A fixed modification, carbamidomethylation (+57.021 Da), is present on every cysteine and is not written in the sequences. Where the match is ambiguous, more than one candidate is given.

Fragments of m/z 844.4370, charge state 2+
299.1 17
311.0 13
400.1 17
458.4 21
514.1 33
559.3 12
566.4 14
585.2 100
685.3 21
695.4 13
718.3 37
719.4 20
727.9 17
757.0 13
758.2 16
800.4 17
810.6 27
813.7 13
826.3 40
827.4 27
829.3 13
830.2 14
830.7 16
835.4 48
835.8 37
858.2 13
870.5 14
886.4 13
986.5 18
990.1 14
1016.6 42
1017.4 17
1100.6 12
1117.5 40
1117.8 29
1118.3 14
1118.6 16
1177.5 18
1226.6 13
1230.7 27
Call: EGSALITGLQGFHTTR, probability 90%
Chemical formula: C73H118N22O24; Theoretical neutral mass: 1686.8689 Da; Error: -5.6 ppm; Matched intensity: 35%; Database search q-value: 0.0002; Protein match: Intraflagellar transport protein 122 homolog (AB1Y20_010272, A0AB34K4D8); Species: Prymnesium parvum; Observed mass: 1686.859 Da
Ion assignments:
b5 458.4
y4 514.1
y10++ 559.3
y6 718.3
y6 isotope 719.4
y7-NH3 829.3
precursor-H2O++ 835.4
y9 1016.6
y9 isotope 1017.4
y10-NH3 1100.6
y10 1117.5
y11 1230.7

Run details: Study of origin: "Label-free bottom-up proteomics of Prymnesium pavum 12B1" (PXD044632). Sampled organism(s): Prymnesium parvum. Sample details: strain: 12B1; material: lyophilized cell pellet; extract: tryptic peptides (urea/SDS lysate). Peptides were generated by digestion with trypsin. Peptides were fragmented with CID and the spectra were recorded on Orbitrap Fusion. Fragments were measured at unit resolution, so match them within 0.5 m/z.